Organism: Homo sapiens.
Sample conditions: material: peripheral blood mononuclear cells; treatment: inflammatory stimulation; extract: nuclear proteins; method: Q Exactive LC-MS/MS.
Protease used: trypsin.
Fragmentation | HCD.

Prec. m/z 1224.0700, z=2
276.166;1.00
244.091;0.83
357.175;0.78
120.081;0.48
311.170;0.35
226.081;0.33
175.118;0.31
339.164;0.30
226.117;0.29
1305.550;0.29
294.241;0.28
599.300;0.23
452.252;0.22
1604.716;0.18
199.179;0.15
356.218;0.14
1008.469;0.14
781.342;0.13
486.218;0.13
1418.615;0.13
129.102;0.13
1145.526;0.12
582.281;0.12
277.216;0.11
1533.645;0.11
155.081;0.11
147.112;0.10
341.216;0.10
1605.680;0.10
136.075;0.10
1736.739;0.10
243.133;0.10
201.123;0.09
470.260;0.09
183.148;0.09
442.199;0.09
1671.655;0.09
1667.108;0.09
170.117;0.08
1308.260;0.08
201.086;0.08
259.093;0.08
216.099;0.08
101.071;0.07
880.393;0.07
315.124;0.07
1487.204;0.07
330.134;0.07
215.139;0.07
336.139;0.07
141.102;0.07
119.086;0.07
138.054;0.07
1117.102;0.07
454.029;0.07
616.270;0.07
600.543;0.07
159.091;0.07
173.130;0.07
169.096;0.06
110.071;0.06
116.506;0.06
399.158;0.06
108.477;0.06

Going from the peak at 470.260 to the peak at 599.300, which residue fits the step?
Observed 129.040, residue mass 129.043, matched to glutamate (E).

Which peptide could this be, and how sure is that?
ENLIELMADIC(+57.02)HQVFNEDTR
Match probability: 0.99

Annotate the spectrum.
276.166	y2
244.091	b2
357.175	b3
120.081	imm F
226.081	b2-H2O
175.118	y1
339.164	b3-H2O
1305.550	y10
599.300	b5
452.252	b4-H2O
1604.716	y13
356.218	internal LIE
1008.469	y8
781.342	y6
1145.526	y9
341.216	internal NLI
243.133	internal IE
470.260	b4
216.099	a2
101.071	imm Q
215.139	internal IE-CO
616.270	y5-H2O
110.071	imm H

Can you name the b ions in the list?
b2, b3, b4 and b5.

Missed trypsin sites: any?
Missed cleavages: none.